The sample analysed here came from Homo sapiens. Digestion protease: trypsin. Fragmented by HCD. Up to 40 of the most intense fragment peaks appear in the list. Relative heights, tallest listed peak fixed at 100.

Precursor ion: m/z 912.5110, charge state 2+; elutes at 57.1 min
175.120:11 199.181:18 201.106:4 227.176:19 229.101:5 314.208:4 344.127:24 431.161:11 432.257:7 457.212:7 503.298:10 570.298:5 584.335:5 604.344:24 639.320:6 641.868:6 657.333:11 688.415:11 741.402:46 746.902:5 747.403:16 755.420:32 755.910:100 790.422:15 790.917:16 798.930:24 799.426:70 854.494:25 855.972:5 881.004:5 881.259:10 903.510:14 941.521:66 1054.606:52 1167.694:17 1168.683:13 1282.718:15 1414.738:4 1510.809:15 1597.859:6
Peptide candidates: {"LLSPMN[Deamidated]LLSLHTASGLR": "near certain"}
Modifications: deamidation on N6 | Monoisotopic mass: 1822.9975 Da | Intensity explained: 86% | Backbone bonds with an ion: 13 of 16 | Observed mass: 1823.007 Da
Fragment ions: 175.120: y1 | 199.181: a2 | 201.106: int PM-CO | 227.176: b2 | 229.101: int PM | 314.208: b3 | 344.127: int PMN[Deamidated] | 431.161: int SPMN[Deamidated] | 432.257: y4 | 457.212: int PMN[Deamidated]L | 503.298: y5 | 570.298: int PMN[Deamidated]LL | 604.344: y6 | 639.320: b6-H2O | 641.868: y12^2+ | 657.333: b6 | 741.402: y7 | 746.902: y14-H2O^2+ | 747.403: y14-NH3^2+ | 755.910: y14^2+ | 790.422: y15-H2O^2+ | 790.917: y15-NH3^2+ | 799.426: y15^2+ | 854.494: y8 | 855.972: y16^2+ | 903.510: precursor-H2O^2+ | 941.521: y9 | 1054.606: y10 | 1167.694: y11 | 1282.718: y12 | 1510.809: y14 | 1597.859: y15